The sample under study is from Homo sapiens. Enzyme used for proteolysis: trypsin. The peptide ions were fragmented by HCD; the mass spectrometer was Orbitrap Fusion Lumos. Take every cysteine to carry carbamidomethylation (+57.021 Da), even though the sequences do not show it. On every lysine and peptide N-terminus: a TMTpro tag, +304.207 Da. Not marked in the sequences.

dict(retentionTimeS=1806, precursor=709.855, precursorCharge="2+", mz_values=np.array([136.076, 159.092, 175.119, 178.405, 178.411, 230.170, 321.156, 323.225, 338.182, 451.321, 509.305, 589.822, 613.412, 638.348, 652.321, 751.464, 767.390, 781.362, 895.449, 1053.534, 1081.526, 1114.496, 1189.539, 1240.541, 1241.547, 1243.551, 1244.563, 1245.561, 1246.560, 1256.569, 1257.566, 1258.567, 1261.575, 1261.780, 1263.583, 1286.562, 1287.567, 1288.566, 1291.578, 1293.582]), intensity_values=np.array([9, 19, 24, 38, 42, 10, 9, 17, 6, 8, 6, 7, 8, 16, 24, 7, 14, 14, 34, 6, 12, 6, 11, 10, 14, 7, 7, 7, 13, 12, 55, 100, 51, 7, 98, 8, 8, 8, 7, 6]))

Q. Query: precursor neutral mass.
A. Neutral mass: 1417.695 Da; formula: (m/z − 1.00728) × 2.

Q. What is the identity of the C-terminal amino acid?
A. That is arginine (R).

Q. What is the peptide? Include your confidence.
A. GFEEQWYR
ID confidence: 0.99

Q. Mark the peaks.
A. 895.449 b5+; 175.119 y1+; 652.321 y4+; 159.092 W immonium; 638.348 b3+; 781.362 y5+; 767.390 b4+; 1081.526 b6+; 321.156 y2-NH3+; 136.076 Y immonium; 338.182 y2+; 1053.534 a6+; 509.305 b2+

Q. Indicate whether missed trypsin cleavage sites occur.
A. None.

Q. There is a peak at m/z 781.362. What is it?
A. The signal at m/z 781.362 corresponds to y5+, namely the last 5 residues (EQWYR), charge 1+.

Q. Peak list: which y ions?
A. y1, y2, y4 and y5.